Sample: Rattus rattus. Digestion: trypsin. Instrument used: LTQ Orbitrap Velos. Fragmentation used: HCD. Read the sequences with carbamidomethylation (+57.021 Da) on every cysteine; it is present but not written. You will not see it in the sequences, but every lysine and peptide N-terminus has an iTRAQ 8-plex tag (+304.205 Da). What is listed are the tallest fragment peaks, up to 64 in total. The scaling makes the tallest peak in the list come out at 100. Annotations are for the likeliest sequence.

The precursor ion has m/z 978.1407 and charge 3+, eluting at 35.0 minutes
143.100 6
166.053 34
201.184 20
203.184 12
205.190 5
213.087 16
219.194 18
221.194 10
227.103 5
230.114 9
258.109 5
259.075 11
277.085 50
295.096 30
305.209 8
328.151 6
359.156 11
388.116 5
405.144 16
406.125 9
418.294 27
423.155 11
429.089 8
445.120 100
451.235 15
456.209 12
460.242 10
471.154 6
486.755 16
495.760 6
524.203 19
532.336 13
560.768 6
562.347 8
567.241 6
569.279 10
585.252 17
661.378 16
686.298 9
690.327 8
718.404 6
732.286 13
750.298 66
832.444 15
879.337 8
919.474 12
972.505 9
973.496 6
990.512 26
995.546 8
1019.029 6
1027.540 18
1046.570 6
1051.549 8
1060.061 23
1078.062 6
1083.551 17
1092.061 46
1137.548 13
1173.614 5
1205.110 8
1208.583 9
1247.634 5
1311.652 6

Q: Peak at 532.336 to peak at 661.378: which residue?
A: The separation is 129.042, consistent with glutamate (E) at residue mass 129.043.

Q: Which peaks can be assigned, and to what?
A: 166.053 y1 +M(+15.99), 295.096 y2 +E, 423.155 y3 +Q, 524.203 y4 +T, 750.298 y6 +PE, 879.337 y7 +E, 1311.652 y8 +K, 418.294 b1 +L, 532.336 b2 +N, 661.378 b3 +E, 718.404 b4 +G, 832.444 b5 +N, 919.474 b6 +S, 990.512 b7 +A, 1137.548 b8 +M(+15.99), 1208.583 b9 +A, 1027.540 b14++, 1092.061 b15++ +E, 1205.110 b17++ +PE, 277.085 y2-H2O, 359.156 y3-CH4SO, 405.144 y3-H2O, 406.125 y3-NH3, 686.298 y6-CH4SO, 732.286 y6-H2O, 1247.634 y8-CH4SO, 973.496 b7-NH3, 1019.029 b14-NH3++, 1083.551 b15-NH3++, 227.103 internal-EP, 230.114 internal-TQ, 258.109 internal-QE, 328.151 internal-PET, 456.209 internal-PETQ, 562.347 internal-EK, 585.252 internal-PETQE, 305.209 cleaved tag

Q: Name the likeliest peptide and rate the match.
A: LNEGNSAM(+15.99)ANGIEKEPETQEM(+15.99)
Probability correct: 99%

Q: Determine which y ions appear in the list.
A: y1, y2, y3, y4, y6, y7 and y8.

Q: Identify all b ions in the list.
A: b1, b2, b3, b4, b5, b6, b7, b8, b9, b14, b15 and b17.